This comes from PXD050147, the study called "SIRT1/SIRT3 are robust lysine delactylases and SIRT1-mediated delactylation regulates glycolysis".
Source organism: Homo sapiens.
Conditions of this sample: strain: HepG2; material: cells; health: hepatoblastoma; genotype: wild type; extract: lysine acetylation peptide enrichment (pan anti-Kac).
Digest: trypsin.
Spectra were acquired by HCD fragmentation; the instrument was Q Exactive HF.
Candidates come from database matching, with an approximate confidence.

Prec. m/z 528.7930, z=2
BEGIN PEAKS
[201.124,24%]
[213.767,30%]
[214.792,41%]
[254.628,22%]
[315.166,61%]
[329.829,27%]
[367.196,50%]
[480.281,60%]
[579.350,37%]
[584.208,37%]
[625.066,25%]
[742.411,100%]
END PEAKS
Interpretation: SGK(+42.01)YVLGYK (firm)
Theoretical neutral mass: 1055.5651 Da
Intensity explained: 60%
Backbone bonds with an ion: 4 of 8
Neutral mass: 1055.571 Da
Ion assignments:
BEGIN PEAKS
[201.124,24%] [unknown]
[213.767,30%] [unknown]
[214.792,41%] [unknown]
[254.628,22%] [unknown]
[315.166,61%] [b3]
[329.829,27%] [unknown]
[367.196,50%] [y3]
[480.281,60%] [y4]
[579.350,37%] [y5]
[584.208,37%] [unknown]
[625.066,25%] [unknown]
[742.411,100%] [y6]
END PEAKS